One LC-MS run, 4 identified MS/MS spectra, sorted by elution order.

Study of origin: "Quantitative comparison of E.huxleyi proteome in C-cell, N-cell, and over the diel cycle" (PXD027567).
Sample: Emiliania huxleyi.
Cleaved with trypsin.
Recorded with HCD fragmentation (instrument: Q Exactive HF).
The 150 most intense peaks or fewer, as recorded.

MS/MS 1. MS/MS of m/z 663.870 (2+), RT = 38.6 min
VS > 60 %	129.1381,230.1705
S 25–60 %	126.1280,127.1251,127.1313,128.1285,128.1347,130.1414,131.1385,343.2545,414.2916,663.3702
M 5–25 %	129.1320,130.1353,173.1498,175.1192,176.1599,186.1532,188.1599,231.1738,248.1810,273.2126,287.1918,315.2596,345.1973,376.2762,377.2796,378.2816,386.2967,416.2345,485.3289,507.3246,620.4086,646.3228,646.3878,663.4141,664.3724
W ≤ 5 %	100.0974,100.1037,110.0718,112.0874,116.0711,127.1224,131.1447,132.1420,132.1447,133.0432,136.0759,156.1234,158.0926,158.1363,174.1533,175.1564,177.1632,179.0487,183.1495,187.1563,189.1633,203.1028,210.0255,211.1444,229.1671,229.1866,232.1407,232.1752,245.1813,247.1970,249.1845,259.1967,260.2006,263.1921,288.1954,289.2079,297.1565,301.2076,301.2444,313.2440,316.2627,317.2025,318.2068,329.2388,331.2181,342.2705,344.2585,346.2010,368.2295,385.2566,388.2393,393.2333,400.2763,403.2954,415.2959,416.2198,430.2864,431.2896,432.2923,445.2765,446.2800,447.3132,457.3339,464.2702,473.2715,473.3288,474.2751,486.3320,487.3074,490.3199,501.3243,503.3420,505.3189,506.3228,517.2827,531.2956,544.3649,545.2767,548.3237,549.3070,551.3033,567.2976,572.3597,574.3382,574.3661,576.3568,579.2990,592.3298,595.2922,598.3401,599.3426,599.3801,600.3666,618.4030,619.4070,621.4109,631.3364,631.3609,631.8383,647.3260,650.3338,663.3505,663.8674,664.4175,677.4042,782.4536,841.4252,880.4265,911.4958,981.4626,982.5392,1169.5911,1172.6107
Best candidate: [TMT6plex]-DAYATEAK[TMT6plex]
Confidence: probable
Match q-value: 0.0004
Fragment matches: 126.1280: tag reporter; 127.1224: tag reporter; 127.1251: tag reporter; 127.1313: tag reporter; 128.1285: tag reporter; 128.1347: tag reporter; 129.1320: tag reporter; 129.1381: tag reporter; 130.1353: tag reporter; 130.1414: tag reporter; 131.1385: tag reporter; 131.1447: tag reporter; 132.1420: tag reporter isotope; 136.0759: Y immonium; 230.1705: tag ion; 231.1738: tag ion isotope; 232.1752: tag ion 2nd isotope; 317.2025: a1; 318.2068: a1 isotope; 345.1973: b1; 346.2010: b1 isotope; 376.2762: y1; 388.2393: a2; 416.2345: b2; 430.2864: y2-NH3; 431.2896: y2-NH3 isotope; 447.3132: y2; 551.3033: a3; 576.3568: y3; 579.2990: b3; 650.3338: b4; 663.8674: precursor^2; 677.4042: y4; 880.4265: b6; 911.4958: y6; 982.5392: y7

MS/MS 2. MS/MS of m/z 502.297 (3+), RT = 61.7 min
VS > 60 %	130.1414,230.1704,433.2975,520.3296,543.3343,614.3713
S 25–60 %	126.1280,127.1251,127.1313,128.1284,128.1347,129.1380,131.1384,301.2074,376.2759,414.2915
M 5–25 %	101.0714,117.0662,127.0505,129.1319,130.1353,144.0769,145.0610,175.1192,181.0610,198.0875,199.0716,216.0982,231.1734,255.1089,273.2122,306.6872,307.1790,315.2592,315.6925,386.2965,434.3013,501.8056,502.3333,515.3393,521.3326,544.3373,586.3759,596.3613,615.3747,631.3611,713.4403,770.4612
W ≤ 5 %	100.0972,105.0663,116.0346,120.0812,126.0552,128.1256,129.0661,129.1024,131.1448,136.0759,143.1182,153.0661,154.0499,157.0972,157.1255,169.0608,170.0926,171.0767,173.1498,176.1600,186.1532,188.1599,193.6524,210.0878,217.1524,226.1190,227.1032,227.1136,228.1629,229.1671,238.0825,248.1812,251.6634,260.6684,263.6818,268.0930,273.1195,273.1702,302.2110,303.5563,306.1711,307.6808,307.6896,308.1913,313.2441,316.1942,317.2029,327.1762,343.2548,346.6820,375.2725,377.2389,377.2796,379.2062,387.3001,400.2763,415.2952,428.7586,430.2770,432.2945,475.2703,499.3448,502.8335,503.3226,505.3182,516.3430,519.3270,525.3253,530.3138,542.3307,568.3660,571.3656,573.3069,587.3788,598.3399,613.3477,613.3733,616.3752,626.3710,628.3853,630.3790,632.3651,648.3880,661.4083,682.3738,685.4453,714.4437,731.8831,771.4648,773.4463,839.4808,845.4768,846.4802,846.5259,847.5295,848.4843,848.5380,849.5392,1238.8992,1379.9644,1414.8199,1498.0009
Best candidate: [TMT6plex]-AIEAVGSQSGK[TMT6plex]
Confidence: confident
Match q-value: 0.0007
Fragment matches: 101.0714: Q immonium; 117.0662: internal GS-CO; 126.1280: tag reporter; 127.0505: internal GS-H2O; 127.1251: tag reporter; 127.1313: tag reporter; 128.1256: tag reporter; 128.1284: tag reporter; 128.1347: tag reporter; 129.1024: internal VG-CO; 129.1319: tag reporter; 129.1380: tag reporter; 130.1353: tag reporter; 130.1414: tag reporter; 131.1384: tag reporter; 131.1448: tag reporter; 145.0610: internal GS; 157.0972: internal VG; 198.0875: internal SQ-H2O; 216.0982: internal SQ; 217.1524: y2^2; 230.1704: tag ion; 231.1734: tag ion isotope; 251.6634: y3-H2O^2; 255.1089: internal GSQ-H2O; 260.6684: y3^2; 273.1195: internal GSQ; 273.2122: a1; 301.2074: b1; 302.2110: b1 isotope; 315.6925: y4-H2O^2; 316.1942: y4-H2O^2 isotope; 376.2759: y1; 377.2796: y1 isotope; 386.2965: a2; 387.3001: a2 isotope; 414.2915: b2; 415.2952: b2 isotope; 433.2975: y2; 434.3013: y2 isotope; 515.3393: a3; 516.3430: a3 isotope; 520.3296: y3; 521.3326: y3 isotope; 525.3253: b3-H2O; 543.3343: b3; 544.3373: b3 isotope; 586.3759: a4; 587.3788: a4 isotope; 596.3613: b4-H2O; 614.3713: b4; 615.3747: b4 isotope; 616.3752: b4 2nd isotope; 630.3790: y4-H2O; 631.3611: y4-NH3; 632.3651: y4-NH3 isotope; 648.3880: y4; 685.4453: a5; 713.4403: b5; 714.4437: b5 isotope; 770.4612: b6; 771.4648: b6 isotope; 839.4808: b7-H2O

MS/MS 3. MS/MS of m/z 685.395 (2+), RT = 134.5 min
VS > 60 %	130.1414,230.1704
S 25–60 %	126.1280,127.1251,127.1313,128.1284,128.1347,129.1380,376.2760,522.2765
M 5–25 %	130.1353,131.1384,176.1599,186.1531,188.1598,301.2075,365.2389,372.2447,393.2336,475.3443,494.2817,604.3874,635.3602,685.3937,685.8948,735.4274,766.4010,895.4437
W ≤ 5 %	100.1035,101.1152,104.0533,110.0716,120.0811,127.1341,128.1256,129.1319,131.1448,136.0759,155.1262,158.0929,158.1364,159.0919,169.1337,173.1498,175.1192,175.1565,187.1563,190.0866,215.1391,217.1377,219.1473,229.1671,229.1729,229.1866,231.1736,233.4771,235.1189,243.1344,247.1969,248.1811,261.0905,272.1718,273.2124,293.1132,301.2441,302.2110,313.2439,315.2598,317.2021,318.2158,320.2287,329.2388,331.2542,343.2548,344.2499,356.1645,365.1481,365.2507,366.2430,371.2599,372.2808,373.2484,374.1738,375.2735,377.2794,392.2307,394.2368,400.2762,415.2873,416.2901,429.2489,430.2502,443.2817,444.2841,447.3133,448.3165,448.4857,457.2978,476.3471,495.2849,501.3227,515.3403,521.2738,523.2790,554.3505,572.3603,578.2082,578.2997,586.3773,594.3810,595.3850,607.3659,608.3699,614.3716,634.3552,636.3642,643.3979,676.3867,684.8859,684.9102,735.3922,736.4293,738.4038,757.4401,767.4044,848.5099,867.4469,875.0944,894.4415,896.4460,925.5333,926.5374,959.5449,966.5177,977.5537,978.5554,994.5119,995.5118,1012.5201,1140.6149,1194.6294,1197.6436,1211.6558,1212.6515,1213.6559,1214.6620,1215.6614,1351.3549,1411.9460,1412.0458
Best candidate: [TMT6plex]-YEIMEVK[TMT6plex]
Confidence: confident
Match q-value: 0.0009
Fragment matches: 104.0533: M immonium; 126.1280: tag reporter; 127.1251: tag reporter; 127.1313: tag reporter; 127.1341: tag reporter; 128.1256: tag reporter; 128.1284: tag reporter; 128.1347: tag reporter; 129.1319: tag reporter; 129.1380: tag reporter; 130.1353: tag reporter; 130.1414: tag reporter; 131.1384: tag reporter; 131.1448: tag reporter; 136.0759: Y immonium; 215.1391: internal EI-CO; 230.1704: tag ion; 231.1736: tag ion isotope; 243.1344: internal EI; 261.0905: internal ME; 356.1645: internal EIM-H2O; 365.2389: a1; 366.2430: a1 isotope; 374.1738: internal EIM; 376.2760: y1; 377.2794: y1 isotope; 393.2336: b1; 394.2368: b1 isotope; 475.3443: y2; 476.3471: y2 isotope; 494.2817: a2; 495.2849: a2 isotope; 522.2765: b2; 523.2790: b2 isotope; 586.3773: y3-H2O; 604.3874: y3; 607.3659: a3; 608.3699: a3 isotope; 635.3602: b3; 636.3642: b3 isotope; 676.3867: precursor-H2O^2; 685.3937: precursor^2; 685.8948: precursor^2 isotope; 735.4274: y4; 736.4293: y4 isotope; 738.4038: a4; 766.4010: b4; 767.4044: b4 isotope; 848.5099: y5; 867.4469: a5; 895.4437: b5; 896.4460: b5 isotope; 959.5449: y6-H2O; 966.5177: a6; 977.5537: y6; 978.5554: y6 isotope; 994.5119: b6; 995.5118: b6 isotope

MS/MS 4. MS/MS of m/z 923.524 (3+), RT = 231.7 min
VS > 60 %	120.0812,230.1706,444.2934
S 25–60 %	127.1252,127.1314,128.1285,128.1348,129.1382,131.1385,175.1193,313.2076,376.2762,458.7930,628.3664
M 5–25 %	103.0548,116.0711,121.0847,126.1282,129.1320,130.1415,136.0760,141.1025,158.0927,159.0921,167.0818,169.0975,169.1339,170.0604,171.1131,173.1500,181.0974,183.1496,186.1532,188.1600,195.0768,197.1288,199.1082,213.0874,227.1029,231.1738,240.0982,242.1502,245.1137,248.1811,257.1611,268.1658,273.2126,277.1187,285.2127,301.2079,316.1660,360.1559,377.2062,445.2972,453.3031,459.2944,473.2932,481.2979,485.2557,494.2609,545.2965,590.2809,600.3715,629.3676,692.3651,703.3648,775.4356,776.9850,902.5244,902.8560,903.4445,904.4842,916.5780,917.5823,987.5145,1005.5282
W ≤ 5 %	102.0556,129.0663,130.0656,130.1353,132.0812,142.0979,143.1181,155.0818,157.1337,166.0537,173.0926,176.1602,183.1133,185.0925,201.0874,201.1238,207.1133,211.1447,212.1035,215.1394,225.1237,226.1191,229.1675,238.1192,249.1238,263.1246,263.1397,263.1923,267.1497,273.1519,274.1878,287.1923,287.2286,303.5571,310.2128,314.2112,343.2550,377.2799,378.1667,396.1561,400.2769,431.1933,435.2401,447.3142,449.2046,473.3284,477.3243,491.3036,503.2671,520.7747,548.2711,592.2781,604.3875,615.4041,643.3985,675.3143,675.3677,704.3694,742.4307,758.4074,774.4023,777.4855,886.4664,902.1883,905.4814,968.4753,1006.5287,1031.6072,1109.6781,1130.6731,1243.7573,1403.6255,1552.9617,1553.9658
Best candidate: [TMT6plex]-M[Oxidation]PAFFETFPVILVDK[TMT6plex]DGIVR
Confidence: probable
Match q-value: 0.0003
Fragment matches: 102.0556: E immonium; 120.0812: F immonium; 121.0847: F immonium isotope; 126.1282: tag reporter; 127.1252: tag reporter; 127.1314: tag reporter; 128.1285: tag reporter; 128.1348: tag reporter; 129.1320: tag reporter; 129.1382: tag reporter; 130.1353: tag reporter; 130.1415: tag reporter; 131.1385: tag reporter; 158.0927: y1-NH3; 175.1193: y1; 230.1706: tag ion; 231.1738: tag ion isotope; 257.1611: y2-NH3; 274.1878: y2; 310.2128: internal PVI; 316.1660: internal PAF; 360.1559: internal FET-H2O; 377.2062: b1; 378.1667: internal FET; 444.2934: y4; 445.2972: y4 isotope; 458.7930: y6^2; 459.2944: y6^2 isotope; 481.2979: b3-CH4SO; 545.2965: b3; 592.2781: internal PAFFE; 628.3664: b4-CH4SO; 629.3676: b4-CH4SO isotope; 643.3985: internal K[TMT6plex]DGI; 692.3651: b4; 775.4356: b5-CH4SO; 776.9850: y12^2; 777.4855: y12^2 isotope; 902.1883: precursor-CH4SO^3; 902.5244: precursor-CH4SO^3 isotope; 902.8560: precursor-CH4SO^3 2nd isotope; 916.5780: y6; 917.5823: y6 isotope; 968.4753: b6; 1005.5282: b7-CH4SO; 1006.5287: b7-CH4SO isotope; 1031.6072: y7; 1130.6731: y8; 1243.7573: y9; 1552.9617: y12; 1553.9658: y12 isotope